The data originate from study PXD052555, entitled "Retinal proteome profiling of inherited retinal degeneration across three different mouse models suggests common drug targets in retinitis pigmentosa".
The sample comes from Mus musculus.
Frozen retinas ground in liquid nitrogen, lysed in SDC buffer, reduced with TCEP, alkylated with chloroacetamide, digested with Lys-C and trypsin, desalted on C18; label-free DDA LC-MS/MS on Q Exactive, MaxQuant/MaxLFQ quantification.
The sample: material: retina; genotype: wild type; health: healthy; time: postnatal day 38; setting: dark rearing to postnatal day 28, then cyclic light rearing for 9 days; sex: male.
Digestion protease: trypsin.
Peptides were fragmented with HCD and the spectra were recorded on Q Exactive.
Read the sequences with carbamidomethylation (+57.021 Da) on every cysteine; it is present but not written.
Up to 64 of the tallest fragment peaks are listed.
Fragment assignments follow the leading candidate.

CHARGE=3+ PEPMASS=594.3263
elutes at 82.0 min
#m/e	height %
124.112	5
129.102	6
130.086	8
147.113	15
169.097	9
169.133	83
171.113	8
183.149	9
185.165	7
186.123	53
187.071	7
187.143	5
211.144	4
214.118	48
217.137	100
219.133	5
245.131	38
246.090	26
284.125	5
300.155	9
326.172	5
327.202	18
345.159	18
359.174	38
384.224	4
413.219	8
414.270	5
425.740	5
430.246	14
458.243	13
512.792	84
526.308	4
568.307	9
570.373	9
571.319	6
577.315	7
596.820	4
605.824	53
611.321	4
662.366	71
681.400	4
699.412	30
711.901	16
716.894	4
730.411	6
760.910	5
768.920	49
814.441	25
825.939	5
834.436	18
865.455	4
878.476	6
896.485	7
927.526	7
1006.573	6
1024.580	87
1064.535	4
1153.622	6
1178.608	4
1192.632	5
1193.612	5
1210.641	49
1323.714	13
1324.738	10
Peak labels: 147.113 (y1) | 414.270 (y4) | 570.373 (y5) | 699.412 (y6) | 814.441 (y7) | 927.526 (y8) | 1024.580 (y9) | 512.792 (y9++) | 1153.622 (y10) | 577.315 (y10++) | 1210.641 (y11) | 605.824 (y11++) | 1323.714 (y12) | 662.366 (y12++) | 711.901 (y13++) | 768.920 (y14++) | 834.436 (y15++) | 245.131 (b2) | 359.174 (b3) | 458.243 (b4) | 571.319 (b5) | 129.102 (y1-H2O) | 130.086 (y1-NH3) | 681.400 (y6-H2O) | 1006.573 (y9-H2O) | 568.307 (y10-H2O++) | 1192.632 (y11-H2O) | 1193.612 (y11-NH3) | 596.820 (y11-H2O++) | 611.321 (b6-NH3) | 1064.535 (b10-H2O) | 217.137 (a2) | 430.246 (a4) | 171.113 (internal-IG) | 183.149 (internal-PI-CO) | 186.123 (internal-NV-CO) | 187.071 (internal-GE) | 211.144 (internal-PI) | 214.118 (internal-NV) | 246.090 (internal-MN) | 284.125 (internal-GEP) | 300.155 (internal-IGE) | 326.172 (internal-PID) | 327.202 (internal-NVI) | 345.159 (internal-MNV) | 384.224 (internal-NVIG)
Best hit: IMNVIGEPIDERGPIK
Estimated confidence: high
Modified residues: none; Mass error: +1.0 ppm; Bond coverage: 13 of 15; Protein: ATP synthase F(1) complex catalytic subunit beta, mitochondrial (Atp5f1b, P56480); Protein positions: 144-159; Residues the ladder does not order: G13-I15